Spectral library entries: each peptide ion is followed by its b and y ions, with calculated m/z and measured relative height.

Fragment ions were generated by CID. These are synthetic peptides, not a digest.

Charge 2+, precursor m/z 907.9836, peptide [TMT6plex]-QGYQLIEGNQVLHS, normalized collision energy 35
356.193 80 y3
358.229 60 b1
415.250 40 b2
442.217 10 y8++
455.261 40 y4
578.314 100 b3
583.320 20 y5
619.330 20 y11++
697.363 50 y6
700.862 50 y12++
706.372 290 b4
729.373 40 y13++
754.384 270 y7
819.456 539 b5
855.462 999 b13++
883.427 160 y8
932.540 639 b6
996.511 60 y9
1061.583 500 b7
1109.595 60 y10
1118.604 90 b8
1232.647 150 b9
1237.654 40 y11
1360.706 210 b10
1400.717 20 y12
1457.738 70 y13
1459.774 440 b11
1572.858 709 b12

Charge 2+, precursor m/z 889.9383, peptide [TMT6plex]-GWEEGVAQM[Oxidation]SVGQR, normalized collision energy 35
602.314 999 b3
731.356 999 b4
788.378 666 b5
958.483 666 b7
1048.520 666 y10
1086.542 666 b8
1177.563 333 y11

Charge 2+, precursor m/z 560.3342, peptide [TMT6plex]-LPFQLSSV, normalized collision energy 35
205.118 304 y2
292.150 304 y3
343.254 348 b1
405.234 217 y4
533.293 391 y5
587.375 174 b3
715.434 565 b4
777.414 261 y7
828.518 999 b5
915.550 869 b6

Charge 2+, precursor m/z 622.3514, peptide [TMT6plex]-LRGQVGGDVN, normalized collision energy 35
343.254 15 b1
420.766 15 b6++
449.277 15 b7++
499.355 31 b2
506.790 999 b8++
556.377 215 b3
560.267 15 y6
684.435 15 b4
745.348 15 y8
783.504 31 b5
1012.574 31 b8
1111.642 31 b9

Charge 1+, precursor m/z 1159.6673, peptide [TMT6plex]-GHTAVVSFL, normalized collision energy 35
424.251 70 b2
525.298 110 b3
596.335 450 b4
695.404 919 b5
794.472 999 b6
873.483 50 y8
881.504 290 b7
1028.573 440 b8

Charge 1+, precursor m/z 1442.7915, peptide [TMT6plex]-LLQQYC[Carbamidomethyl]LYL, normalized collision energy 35
456.338 50 b2
584.397 90 b3
712.456 190 b4
875.519 240 b5
987.460 10 y7
1035.549 430 b6
1148.634 679 b7
1311.697 999 b8

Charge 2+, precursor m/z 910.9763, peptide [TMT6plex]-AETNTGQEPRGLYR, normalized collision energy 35
301.207 40 b1
338.182 10 y2
430.250 130 b2
451.266 20 y3
508.288 140 y4
509.775 30 y8++
531.298 50 b3
588.810 30 y10++
645.341 110 b4
657.336 50 b10++
664.389 10 y5
685.847 20 b11++
696.355 250 y12++
742.389 50 b12++
746.388 80 b5
760.876 30 y13++
761.442 789 y6
803.410 80 b6
823.920 190 b13++
890.484 60 y7
931.468 240 b7
1018.543 10 y8
1060.511 999 b8
1075.564 40 y9
1176.612 30 y10
1290.655 20 y11
1313.665 70 b10
1391.703 50 y12
1483.770 10 b12
1646.834 100 b13

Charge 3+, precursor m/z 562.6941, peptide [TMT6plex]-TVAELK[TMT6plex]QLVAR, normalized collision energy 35
173.116 10 y3++
175.119 160 y1
229.658 60 y4++
246.156 40 y2
331.218 120 b1
345.224 50 y3
430.286 130 b2
458.309 90 y4
472.316 70 y6++
501.323 140 b3
528.858 999 y7++
550.858 270 b6++
586.367 100 y5
593.379 90 y8++
614.887 909 b7++
628.898 340 y9++
630.366 420 b4
671.429 509 b8++
678.432 250 y10++
720.963 500 b9++
743.450 130 b5
756.482 729 b10++
943.625 30 y6
1056.709 10 y7
1100.708 20 b6
1185.752 20 y8
1256.789 10 y9
1355.857 20 y10

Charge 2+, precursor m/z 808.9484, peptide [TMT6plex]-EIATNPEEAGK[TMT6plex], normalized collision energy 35
359.213 340 b1
376.276 70 y1
433.297 170 y2
472.297 270 b2
504.334 270 y3
543.334 310 b3
629.846 10 y10++
633.377 220 y4
644.382 230 b4
758.425 679 b5
762.419 50 y5
855.477 30 b6
859.472 999 y6
973.515 250 y7
984.520 110 b7
1074.563 310 y8
1113.562 170 b8
1145.600 310 y9
1184.600 90 b9
1241.621 40 b10
1258.684 170 y10

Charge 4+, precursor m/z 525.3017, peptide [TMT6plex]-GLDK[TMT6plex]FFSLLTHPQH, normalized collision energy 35
156.077 50 y1
259.627 40 y4++
284.135 20 y2
310.151 40 y5++
366.693 60 y6++
381.188 300 y3
423.235 50 y7++
436.784 120 b4++
466.751 30 y8++
510.318 360 b5++
515.303 70 b3
518.247 80 y4
573.340 160 b11+++
583.852 240 b6++
604.672 20 y13+++
605.690 40 b12+++
613.819 20 y10++
619.295 300 y5
627.368 579 b7++
648.377 999 b13+++
683.910 819 b8++
732.379 160 y6
740.452 310 b9++
790.976 320 b10++
845.463 30 y7
859.506 30 b11++
932.495 40 y8

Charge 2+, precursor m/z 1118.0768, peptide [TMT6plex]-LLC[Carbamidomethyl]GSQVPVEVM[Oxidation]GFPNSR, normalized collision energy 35
343.254 70 b1
376.194 10 y3
456.338 120 b2
473.247 170 y4
616.369 90 b3
620.315 30 y5
673.390 50 b4
674.340 20 y12++
677.337 110 y6
760.422 220 b5
824.372 60 y7
888.481 490 b6
923.440 120 y8
987.549 999 b7
1052.483 70 y9
1084.602 30 b8
1151.551 10 y10
1183.671 100 b9
1248.604 609 y11
1312.713 160 b10
1347.673 100 y12
1411.782 140 b11
1475.731 20 y13
1558.817 40 b12
1562.763 30 y14
1615.839 10 b13
1619.785 60 y15
1762.907 90 b14
1779.815 50 y16
1892.899 50 y17

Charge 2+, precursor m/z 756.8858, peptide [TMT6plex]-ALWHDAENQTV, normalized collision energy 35
301.207 30 b1
414.291 80 b2
426.732 60 b5++
461.235 20 y4
462.250 60 b6++
526.772 90 b7++
583.793 200 b8++
600.371 100 b3
647.823 999 b9++
661.315 30 y6
698.346 260 b10++
737.430 120 b4
852.457 190 b5
913.401 50 y8
923.494 100 b6
1052.536 170 b7
1099.480 20 y9
1166.579 90 b8

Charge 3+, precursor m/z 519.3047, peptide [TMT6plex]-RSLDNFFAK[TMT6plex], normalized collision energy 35
193.639 20 b1++
237.155 30 b2++
293.697 20 b3++
297.694 10 y3++
351.211 999 b4++
376.276 130 y1
408.232 110 b5++
447.313 340 y2
473.303 30 b2
481.766 120 b6++
542.305 50 y7++
555.301 110 b7++
586.387 10 b3
590.819 80 b8++
594.381 200 y3
701.414 150 b4
741.450 50 y4
815.457 20 b5
855.493 280 y5
962.526 30 b6

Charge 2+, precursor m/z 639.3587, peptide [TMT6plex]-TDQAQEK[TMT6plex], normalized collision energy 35
331.218 86 b1
376.276 342 y1
446.245 999 b2
505.318 143 y2
574.303 228 b3
633.377 86 y3
645.341 29 b4
704.414 171 y4
773.399 114 b5
832.473 571 y5
902.442 228 b6
947.500 200 y6